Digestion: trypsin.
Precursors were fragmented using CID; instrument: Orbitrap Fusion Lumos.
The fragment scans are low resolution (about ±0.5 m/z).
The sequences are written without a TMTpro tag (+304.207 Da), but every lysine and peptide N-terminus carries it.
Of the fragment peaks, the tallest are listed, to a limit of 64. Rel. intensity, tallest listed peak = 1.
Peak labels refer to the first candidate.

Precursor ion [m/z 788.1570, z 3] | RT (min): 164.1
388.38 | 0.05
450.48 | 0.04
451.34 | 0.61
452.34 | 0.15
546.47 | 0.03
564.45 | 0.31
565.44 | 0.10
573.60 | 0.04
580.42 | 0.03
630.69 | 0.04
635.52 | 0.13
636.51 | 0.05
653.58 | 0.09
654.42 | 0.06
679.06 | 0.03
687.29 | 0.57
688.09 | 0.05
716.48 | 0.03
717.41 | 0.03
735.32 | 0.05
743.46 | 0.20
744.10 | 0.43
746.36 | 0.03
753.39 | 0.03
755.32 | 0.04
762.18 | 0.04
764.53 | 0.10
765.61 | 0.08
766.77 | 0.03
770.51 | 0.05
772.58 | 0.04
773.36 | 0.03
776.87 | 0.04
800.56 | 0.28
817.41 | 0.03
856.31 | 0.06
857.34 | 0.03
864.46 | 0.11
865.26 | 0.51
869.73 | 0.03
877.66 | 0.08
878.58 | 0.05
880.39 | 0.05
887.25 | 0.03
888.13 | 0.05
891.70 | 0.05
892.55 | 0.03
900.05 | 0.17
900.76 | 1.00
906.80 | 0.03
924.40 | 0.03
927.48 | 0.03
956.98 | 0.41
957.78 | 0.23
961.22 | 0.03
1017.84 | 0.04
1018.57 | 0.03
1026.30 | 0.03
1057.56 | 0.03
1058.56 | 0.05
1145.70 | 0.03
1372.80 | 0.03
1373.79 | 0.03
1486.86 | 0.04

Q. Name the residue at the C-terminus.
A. Lysine, i.e. K.

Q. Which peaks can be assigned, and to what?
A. {"y1": 451.34, "y2": 564.45, "y3": 635.52, "y4": 764.53, "y5": 877.66, "b4": 716.48, "b8": 1145.70, "b10": 1372.80, "b10^2": 687.29, "b11^2": 743.46, "b13^2": 864.46, "b14^2": 900.05, "b15^2": 956.98, "y2-H2O": 546.47, "y1 isotope": 452.34, "y2 isotope": 565.44, "y3 isotope": 636.51, "y5 isotope": 878.58, "b10 isotope": 1373.79}

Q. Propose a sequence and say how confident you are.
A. VQALTTNLNLILEALK - confident, 99%